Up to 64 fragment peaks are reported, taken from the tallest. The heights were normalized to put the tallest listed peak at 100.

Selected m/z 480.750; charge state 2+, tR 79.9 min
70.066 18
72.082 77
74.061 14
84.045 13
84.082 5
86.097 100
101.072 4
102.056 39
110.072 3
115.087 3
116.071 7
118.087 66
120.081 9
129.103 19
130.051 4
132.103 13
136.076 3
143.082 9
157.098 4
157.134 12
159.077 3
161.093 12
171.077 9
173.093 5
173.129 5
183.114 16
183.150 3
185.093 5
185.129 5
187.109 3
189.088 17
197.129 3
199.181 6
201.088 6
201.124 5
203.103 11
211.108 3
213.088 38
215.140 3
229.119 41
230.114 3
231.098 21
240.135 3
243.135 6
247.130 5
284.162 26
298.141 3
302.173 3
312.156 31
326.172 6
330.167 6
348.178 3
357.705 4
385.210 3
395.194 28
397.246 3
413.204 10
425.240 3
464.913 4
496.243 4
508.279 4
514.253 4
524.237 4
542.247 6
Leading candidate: STLPDVTEV
Confidence: confident
Modified residues: none
Elemental formula: C41H69N9O17
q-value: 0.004
Protein match: RNA helicase aquarius (AQR, O60306)
Location: 956-964
Measured neutral mass: 959.485 Da
Order not fixed by the main ion series: S1-T2, P4-D5
Identified fragments: 70.066 -> imm(P); 72.082 -> imm(V); 74.061 -> imm(T); 84.045 -> imm(E-H2O); 86.097 -> imm(L/I); 102.056 -> imm(E); 118.087 -> y1+; 161.093 -> a2+; 171.077 -> b2-H2O+; 173.129 -> int VT-CO; 183.114 -> int VT-H2O; 185.093 -> int PD-CO; 189.088 -> b2+; 197.129 -> int TL-H2O; 201.124 -> int VT; 203.103 -> int TE-CO; 213.088 -> int PD; 215.140 -> int TL; 229.119 -> y2-H2O+; 231.098 -> int TE; 247.130 -> y2+; 284.162 -> b3-H2O+; 302.173 -> b3+; 312.156 -> int PDV; 326.172 -> int LPD; 330.167 -> y3-H2O+; 348.178 -> y3+; 413.204 -> int PDVT; 425.240 -> int LPDV; 496.243 -> b5-H2O+; 514.253 -> b5+; 542.247 -> int PDVTE

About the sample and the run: Sample origin: Homo sapiens. Conditions of this sample: strain: HAP1; material: cultured cells; extract: HLA class I immunopeptides (W6/32 immunoprecipitation). The peptides were not produced by a protease digestion step. Spectra were recorded on Q Exactive HF using HCD fragmentation.